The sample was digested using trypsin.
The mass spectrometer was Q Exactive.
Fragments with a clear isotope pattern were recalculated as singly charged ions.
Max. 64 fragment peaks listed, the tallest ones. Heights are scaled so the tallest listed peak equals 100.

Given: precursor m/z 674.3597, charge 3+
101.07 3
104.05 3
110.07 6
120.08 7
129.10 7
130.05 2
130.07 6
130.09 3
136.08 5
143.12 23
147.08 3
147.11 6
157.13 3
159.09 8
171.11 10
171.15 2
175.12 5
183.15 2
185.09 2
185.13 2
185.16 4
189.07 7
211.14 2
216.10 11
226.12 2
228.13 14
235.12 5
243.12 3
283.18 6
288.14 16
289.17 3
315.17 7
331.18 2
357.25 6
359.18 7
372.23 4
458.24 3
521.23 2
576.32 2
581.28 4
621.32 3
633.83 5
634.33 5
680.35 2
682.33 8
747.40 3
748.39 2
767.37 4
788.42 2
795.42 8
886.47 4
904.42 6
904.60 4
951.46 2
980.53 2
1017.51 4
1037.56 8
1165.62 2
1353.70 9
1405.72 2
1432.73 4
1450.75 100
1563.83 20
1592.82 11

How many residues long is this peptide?
Residue count: 19.

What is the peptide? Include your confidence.
  AVGMVIPSTQGK(+57.02)LTGMAFR, 90%

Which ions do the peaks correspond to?
m/z 101.07: imm. Q
m/z 104.05: imm. M
m/z 120.08: imm. F
m/z 143.12: a2
m/z 171.11: b2
m/z 175.12: y1
m/z 183.15: int IP-CO
m/z 185.09: int PS
m/z 189.07: int GM
m/z 211.14: int IP
m/z 228.13: b3
m/z 288.14: int VGM
m/z 331.18: a4
m/z 359.18: b4
m/z 458.24: b5
m/z 633.83: y11²⁺
m/z 682.33: y6
m/z 795.42: y7
m/z 980.53: y8
m/z 1037.56: y9
m/z 1165.62: y10
m/z 1353.70: y12
m/z 1432.73: y13-H2O
m/z 1450.75: y13
m/z 1563.83: y14

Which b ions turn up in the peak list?
b2, b3, b4 and b5.